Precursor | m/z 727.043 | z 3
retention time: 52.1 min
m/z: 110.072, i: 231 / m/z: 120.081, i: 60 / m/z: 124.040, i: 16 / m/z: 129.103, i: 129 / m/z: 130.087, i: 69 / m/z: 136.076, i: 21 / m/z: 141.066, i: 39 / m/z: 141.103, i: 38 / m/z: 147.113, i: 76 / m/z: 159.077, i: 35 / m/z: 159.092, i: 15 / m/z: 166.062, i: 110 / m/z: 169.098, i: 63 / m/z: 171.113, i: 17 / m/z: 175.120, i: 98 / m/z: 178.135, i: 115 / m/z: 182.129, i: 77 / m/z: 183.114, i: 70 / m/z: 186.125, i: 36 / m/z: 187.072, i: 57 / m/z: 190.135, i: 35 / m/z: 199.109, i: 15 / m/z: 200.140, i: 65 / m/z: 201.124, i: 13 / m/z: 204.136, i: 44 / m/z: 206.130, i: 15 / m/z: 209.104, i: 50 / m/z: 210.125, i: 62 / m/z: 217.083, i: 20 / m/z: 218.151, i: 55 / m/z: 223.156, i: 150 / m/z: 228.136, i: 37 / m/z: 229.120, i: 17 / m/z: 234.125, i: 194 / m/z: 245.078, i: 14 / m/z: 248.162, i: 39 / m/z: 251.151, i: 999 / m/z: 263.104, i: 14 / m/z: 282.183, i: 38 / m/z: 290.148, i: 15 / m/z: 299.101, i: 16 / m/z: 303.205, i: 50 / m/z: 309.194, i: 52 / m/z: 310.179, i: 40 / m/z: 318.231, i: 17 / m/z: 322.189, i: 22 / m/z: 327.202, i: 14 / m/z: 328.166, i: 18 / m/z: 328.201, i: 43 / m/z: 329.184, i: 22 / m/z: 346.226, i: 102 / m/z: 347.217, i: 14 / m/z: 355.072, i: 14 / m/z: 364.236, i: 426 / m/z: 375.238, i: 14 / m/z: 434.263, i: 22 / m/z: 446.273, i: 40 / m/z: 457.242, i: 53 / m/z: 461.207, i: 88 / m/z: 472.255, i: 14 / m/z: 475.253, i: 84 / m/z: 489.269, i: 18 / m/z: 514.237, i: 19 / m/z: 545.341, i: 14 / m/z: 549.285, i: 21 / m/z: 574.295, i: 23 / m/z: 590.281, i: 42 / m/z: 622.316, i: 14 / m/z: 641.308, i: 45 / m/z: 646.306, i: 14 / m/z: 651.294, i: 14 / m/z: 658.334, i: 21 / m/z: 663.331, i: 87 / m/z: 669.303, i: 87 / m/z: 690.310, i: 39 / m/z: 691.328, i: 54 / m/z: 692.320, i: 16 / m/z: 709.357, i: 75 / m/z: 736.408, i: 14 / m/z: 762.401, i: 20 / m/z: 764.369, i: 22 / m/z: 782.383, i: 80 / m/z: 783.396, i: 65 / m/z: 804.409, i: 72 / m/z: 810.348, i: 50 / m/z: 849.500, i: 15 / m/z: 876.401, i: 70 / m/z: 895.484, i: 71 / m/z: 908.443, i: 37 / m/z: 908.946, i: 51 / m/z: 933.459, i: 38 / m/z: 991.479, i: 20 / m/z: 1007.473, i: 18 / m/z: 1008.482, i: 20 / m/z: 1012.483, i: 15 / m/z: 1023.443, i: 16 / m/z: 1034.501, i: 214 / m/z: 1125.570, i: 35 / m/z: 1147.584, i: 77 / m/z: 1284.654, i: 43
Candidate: LHLPTFDAHLTELTDEQAK
Estimated confidence: very high
Alternative assignments: none close
Molecular formula: C97H151N25O32
Calculated mass: 2178.0957 Da
Explained intensity: 60%
Bonds covered: 12 of 18
Protein match: Adenosylhomocysteinase 3 (AHCYL2, Q96HN2)
Location: 576-594
Taxon: Homo sapiens
Measured neutral mass: 2178.107 Da
Order taken from the database: L1-H2, P4-A8, E16-Q17
Fragment ions: 110.072 = H immonium, 120.081 = F immonium, 129.103 = y1-H2O, 130.087 = y1-NH3, 147.113 = y1, 159.077 = internal DA-CO, 171.113 = internal PT-CO, 187.072 = internal DA, 199.109 = internal PT, 200.140 = y2-H2O, 201.124 = y2-NH3, 209.104 = internal AH, 217.083 = internal TD, 218.151 = y2, 223.156 = a2, 245.078 = internal DE, 251.151 = b2, 263.104 = internal FD, 322.189 = internal AHL, 328.201 = y3-H2O, 329.184 = y3-NH3, 346.226 = b3-H2O, 364.236 = b3, 457.242 = y4-H2O, 461.207 = internal PTFD, 475.253 = y4, 574.295 = y10^2, 590.281 = y5, 669.303 = internal PTFDAH, 691.328 = y6, 804.409 = y7, 908.443 = y16^2, 908.946 = y16^2 iso1, 933.459 = y8, 1008.482 = b18-NH3^2, 1034.501 = y9, 1147.584 = y10, 1284.654 = y11

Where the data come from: The sample derives from Homo sapiens. MS/MS fragmentation: HCD.